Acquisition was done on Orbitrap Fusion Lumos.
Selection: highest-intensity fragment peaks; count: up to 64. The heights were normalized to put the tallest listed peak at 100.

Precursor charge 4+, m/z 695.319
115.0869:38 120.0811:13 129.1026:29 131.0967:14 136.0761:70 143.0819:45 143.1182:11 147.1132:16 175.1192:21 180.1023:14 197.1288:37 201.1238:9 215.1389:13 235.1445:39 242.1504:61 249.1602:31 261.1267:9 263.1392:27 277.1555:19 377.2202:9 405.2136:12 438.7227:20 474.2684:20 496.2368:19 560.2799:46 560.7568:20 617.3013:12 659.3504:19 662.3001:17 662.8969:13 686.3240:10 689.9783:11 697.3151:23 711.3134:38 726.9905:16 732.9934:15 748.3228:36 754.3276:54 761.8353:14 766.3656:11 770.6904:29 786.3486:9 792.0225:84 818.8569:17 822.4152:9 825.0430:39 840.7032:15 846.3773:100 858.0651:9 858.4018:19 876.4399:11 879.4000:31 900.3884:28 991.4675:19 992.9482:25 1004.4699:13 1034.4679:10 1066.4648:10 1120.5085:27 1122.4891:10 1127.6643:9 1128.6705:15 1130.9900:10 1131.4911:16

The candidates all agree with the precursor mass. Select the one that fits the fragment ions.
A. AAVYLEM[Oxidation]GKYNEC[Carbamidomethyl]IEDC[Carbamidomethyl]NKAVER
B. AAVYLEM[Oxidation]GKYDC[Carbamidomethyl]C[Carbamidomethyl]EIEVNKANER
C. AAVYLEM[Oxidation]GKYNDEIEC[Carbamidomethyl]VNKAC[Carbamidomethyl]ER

Answer: A, AAVYLEM[Oxidation]GKYNEC[Carbamidomethyl]IEDC[Carbamidomethyl]NKAVER. Matched b and y ion counts: 25 for A, 15 for B and 20 for C.

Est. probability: 99%
Peak assignments:
115.0869,a(2)
136.0761,imm. Y
143.0819,b(2)
175.1192,y(1)
235.1445,int(VY-CO)
242.1504,b(3)
249.1602,int(YL-CO)
263.1392,int(VY)
277.1555,int(YL)
377.2202,a(4)
405.2136,b(4)
438.7227,y(7) 2+
474.2684,y(4)
496.2368,y(8) 2+
560.7568,y(9) 2+
617.3013,y(10) 2+
662.3001,y(16) 3+
697.3151,y(11) 2+
711.3134,y(17) 3+
754.3276,y(18) 3+
761.8353,y(12) 2+
792.0225,y(19) 3+
818.8569,y(13) 2+
846.3773,y(20) 3+
876.4399,y(7)
879.4000,y(21) 3+
900.3884,y(14) 2+
991.4675,y(8)
992.9482,y(16) 2+
1034.4679,y(17)-CH4SO 2+
1066.4648,y(17) 2+
1120.5085,y(9)
1130.9900,y(18) 2+
1131.4911,y(18) 2+ M+1